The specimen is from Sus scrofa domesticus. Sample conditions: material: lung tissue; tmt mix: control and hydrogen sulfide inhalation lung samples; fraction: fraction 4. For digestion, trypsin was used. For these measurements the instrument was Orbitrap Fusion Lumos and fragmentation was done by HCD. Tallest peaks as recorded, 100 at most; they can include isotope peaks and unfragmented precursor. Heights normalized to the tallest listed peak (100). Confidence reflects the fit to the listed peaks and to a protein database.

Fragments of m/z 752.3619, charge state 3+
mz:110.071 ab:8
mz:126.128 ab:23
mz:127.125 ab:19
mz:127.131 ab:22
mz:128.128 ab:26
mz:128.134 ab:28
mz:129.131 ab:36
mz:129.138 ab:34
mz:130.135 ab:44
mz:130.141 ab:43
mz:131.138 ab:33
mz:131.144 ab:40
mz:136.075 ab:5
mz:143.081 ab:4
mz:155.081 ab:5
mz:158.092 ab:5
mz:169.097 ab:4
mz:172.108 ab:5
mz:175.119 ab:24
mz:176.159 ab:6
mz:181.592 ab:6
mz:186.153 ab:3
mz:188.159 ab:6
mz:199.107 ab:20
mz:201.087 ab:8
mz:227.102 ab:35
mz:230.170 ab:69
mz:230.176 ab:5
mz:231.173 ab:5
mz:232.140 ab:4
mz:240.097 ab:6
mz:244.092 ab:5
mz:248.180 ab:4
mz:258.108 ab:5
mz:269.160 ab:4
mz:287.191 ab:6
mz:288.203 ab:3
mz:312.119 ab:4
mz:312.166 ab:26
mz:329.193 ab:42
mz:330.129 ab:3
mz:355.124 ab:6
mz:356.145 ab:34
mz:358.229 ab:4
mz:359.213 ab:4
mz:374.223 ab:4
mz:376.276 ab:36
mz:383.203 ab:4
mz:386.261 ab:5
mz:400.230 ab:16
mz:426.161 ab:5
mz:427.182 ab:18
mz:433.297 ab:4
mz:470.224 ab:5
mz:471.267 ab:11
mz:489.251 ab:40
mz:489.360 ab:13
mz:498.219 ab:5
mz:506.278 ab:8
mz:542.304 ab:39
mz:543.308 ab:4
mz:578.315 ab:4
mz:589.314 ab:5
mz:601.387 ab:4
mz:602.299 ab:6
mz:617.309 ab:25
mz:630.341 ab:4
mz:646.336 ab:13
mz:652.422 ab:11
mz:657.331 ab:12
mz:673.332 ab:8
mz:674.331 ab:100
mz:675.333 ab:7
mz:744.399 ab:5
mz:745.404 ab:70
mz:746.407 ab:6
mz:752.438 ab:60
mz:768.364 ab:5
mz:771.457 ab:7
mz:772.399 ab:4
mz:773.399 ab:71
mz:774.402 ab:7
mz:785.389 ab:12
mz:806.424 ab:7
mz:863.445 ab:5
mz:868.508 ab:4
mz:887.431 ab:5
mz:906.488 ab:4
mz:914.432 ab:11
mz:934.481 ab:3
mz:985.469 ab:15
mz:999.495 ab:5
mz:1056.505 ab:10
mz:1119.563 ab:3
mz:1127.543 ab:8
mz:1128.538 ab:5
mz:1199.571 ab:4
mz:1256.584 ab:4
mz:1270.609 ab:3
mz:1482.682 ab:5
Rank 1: (+229.16)-GSDQGVPEEAAAEQDAAAPGR
Conf.: 0.99
Modified residues: a TMT 6/10/11-plex tag on the N-terminus
Theoretical neutral mass: 2254.0665 Da
Mass error: -1.2 ppm
Intensity explained: 81%
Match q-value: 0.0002
Order not fixed by the main ion series: P7-E8
Peak assignments: 175.119 -> y1 +R, 232.140 -> y2 +G, 329.193 -> y3 +P, 400.230 -> y4 +A, 471.267 -> y5 +A, 542.304 -> y6 +A, 657.331 -> y7 +D, 785.389 -> y8 +Q, 914.432 -> y9 +E, 985.469 -> y10 +A, 1056.505 -> y11 +A, 1127.543 -> y12 +A, 1256.584 -> y13 +E, 1482.682 -> y15 +PE, 287.191 -> b1 +(+229.16)-G, 374.223 -> b2 +S, 489.251 -> b3 +D, 617.309 -> b4 +Q, 674.331 -> b5 +G, 773.399 -> b6 +V, 999.495 -> b8 +PE, 1199.571 -> b10 +EA, 1270.609 -> b11 +A, 158.092 -> y1-NH3, 312.166 -> y3-NH3, 383.203 -> y4-NH3, 768.364 -> y8-NH3, 589.314 -> a4, 646.336 -> a5, 745.404 -> a6, 143.081 -> internal-AA, 155.081 -> internal-PG, 169.097 -> internal-AP, 199.107 -> internal-PE-CO, 201.087 -> internal-EA, 227.102 -> internal-PE, 240.097 -> internal-EQ-H2O, 244.092 -> internal-DQ, 258.108 -> internal-EQ, 312.119 -> internal-EEA-H2O, 330.129 -> internal-EEA, 356.145 -> internal-PEE, 427.182 -> internal-PEEA, 498.219 -> internal-PEEAA, 230.170 -> intact tag, 126.128 -> tag reporter, 127.125 -> tag reporter, 127.131 -> tag reporter, 128.128 -> tag reporter, 128.134 -> tag reporter, 129.131 -> tag reporter, 129.138 -> tag reporter, 130.135 -> tag reporter, 130.141 -> tag reporter, 131.138 -> tag reporter, 131.144 -> tag reporter, 231.173 -> intact tag 13C, 543.308 -> y6 13C, 675.333 -> b5 13C, 746.407 -> a6 13C, 774.402 -> b6 13C, 1128.538 -> y12 13C